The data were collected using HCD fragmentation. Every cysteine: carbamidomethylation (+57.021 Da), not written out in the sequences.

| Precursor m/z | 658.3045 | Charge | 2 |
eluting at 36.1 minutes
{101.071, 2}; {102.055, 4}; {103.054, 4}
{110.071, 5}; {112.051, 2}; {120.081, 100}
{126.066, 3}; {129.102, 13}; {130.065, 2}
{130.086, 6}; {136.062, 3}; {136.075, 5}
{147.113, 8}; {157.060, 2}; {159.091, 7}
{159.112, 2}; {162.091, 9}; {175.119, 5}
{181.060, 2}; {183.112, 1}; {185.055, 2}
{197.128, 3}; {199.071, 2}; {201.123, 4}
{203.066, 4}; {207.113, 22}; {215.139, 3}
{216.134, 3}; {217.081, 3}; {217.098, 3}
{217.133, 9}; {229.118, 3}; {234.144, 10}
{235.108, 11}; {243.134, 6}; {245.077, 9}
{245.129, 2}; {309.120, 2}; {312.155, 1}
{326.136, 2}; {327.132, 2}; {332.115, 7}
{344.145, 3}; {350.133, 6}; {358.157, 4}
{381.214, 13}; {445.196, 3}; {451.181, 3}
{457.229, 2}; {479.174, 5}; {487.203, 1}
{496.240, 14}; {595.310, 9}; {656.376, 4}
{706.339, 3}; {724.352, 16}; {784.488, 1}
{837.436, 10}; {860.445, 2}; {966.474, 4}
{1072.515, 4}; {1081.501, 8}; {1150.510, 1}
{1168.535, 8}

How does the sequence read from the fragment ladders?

Precursor m/z 658.3045, charge 2+, neutral mass 1314.594 Da.

y ions in order from the C-terminus, measured from water plus a proton (19.018):
y1 147.113: +128.095 = K
y2 234.144: +87.031 = S
y3 381.214: +147.070 = F
y4 496.240: +115.026 = D
y5 595.310: +99.070 = V
y6 724.352: +129.042 = E
y7 837.436: +113.084 = L/I
y8 966.474: +129.038 = E
y9 1081.501: +115.027 = D
y10 1168.535: +87.034 = S
From the last y ion up to MH+: 147.07 = F

b ions, from the N-terminus, starting at a proton (1.007):
b2 235.108: +234.101 = a gap that may be A + Y, or F + S, or H + P (this step gives no order)
b3 350.133: +115.025 = D
b4 479.174: +129.041 = E

The peptide comes out as FSDEIEVDFSK, calculated mass 1314.598 Da. Note that the steps do not separate L from I.

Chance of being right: 0.99
Peak identities: 147.113 -> y1, 234.144 -> y2, 381.214 -> y3, 496.240 -> y4, 595.310 -> y5, 724.352 -> y6, 837.436 -> y7, 966.474 -> y8, 1081.501 -> y9, 1168.535 -> y10, 235.108 -> b2, 350.133 -> b3, 479.174 -> b4, 129.102 -> y1-H2O, 130.086 -> y1-NH3, 216.134 -> y2-H2O, 706.339 -> y6-H2O, 217.098 -> b2-H2O, 207.113 -> a2, 451.181 -> a4, 185.055 -> SD-H2O internal, 201.123 -> EV-CO internal, 203.066 -> SD internal, 215.139 -> EI-CO internal, 217.081 -> DE-CO internal, 229.118 -> EV internal, 243.134 -> EI internal, 245.077 -> DE internal, 326.136 -> EVD-H2O internal, 344.145 -> EVD internal, 445.196 -> SDEI internal, 457.229 -> IEVD internal, 487.203 -> DEIE internal, 102.055 -> Imm-E, 120.081 -> Imm-F